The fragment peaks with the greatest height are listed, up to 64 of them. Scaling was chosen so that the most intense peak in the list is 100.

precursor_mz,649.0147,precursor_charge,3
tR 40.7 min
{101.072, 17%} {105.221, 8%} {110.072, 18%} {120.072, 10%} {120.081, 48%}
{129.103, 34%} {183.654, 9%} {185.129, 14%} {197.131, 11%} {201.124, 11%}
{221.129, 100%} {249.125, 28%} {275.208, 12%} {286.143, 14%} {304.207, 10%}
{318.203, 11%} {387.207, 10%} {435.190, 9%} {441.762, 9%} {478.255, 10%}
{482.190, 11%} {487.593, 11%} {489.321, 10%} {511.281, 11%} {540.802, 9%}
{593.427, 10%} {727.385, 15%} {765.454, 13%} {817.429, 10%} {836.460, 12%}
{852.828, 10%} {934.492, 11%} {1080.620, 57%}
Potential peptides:
* TFADVIAM[Oxidation]PFAYIVDKK (prob. 90%)
Error: +8.0 ppm; Cleavages seen: 5 of 16; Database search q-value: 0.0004; From protein: Periplasmic oligopeptide-binding protein (DEACI_1014, A0A8S0WWL1); Observed mass: 1944.022 Da; Order not shown by the fragments: T1-F2, A3-D4, V5-M8, P9-A11, Y12-D15
Peak assignments:
120.081	F immonium
129.103	y1-H2O
185.129	int IA
221.129	a2
249.125	b2
275.208	y2
286.143	int ADV
435.190	b4
540.802	y9^2+
765.454	y6
1080.620	y9

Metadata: Source organism: Acididesulfobacillus acetoxydans. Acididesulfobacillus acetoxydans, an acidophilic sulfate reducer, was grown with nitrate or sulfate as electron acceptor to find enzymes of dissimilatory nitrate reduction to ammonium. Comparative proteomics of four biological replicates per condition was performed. Recorded for this sample: strain: DSM 29876; material: cells; medium: anoxic basal medium with glycerol and yeast extract; time: mid-exponential phase; treatment: nitrate as electron acceptor (20 mM nitrate). The peptides come from proteins digested with trypsin. Spectra were acquired by HCD fragmentation; the instrument was Orbitrap Exploris 480.